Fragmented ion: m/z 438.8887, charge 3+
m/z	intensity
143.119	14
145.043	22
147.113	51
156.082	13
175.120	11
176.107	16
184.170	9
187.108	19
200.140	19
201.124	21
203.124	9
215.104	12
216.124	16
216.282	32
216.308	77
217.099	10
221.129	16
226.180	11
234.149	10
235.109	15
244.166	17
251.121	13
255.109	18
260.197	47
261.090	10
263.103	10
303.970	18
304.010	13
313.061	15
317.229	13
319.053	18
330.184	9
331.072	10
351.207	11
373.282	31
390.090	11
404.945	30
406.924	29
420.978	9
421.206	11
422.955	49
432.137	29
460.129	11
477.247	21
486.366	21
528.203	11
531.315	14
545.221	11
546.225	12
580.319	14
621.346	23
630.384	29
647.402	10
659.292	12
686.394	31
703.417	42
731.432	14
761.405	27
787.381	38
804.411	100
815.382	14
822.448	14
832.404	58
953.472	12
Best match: FDVMELHAQPK [0.90]
Modifications: none
Elemental formula: C59H91N15O17S
Calculated monoisotopic mass: 1313.6438 Da
Intensity explained: 10%
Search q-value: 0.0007
Protein: Villin-like protein isoform X1 (vill, A0A8M9P642)
Position in protein: 433-443
Neutral mass: 1313.644 Da
Stretches of unproven order: F1-D2, E5-L6, H7-Q9
Marked peaks: 147.113 is y(1) | 477.247 is y(8)^2 | 244.166 is y(2) | 235.109 is a(2) | 580.319 is y(5) | 822.448 is y(7) | 263.103 is b(2)

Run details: Sample organism: Danio rerio. The sample: material: photoreceptor outer segments (retina); genotype: wild type sibling; time: adult, 5 months; extract: sucrose gradient enriched outer segments. The enzyme used for digestion was trypsin. Data were collected with HCD fragmentation on Q Exactive HF.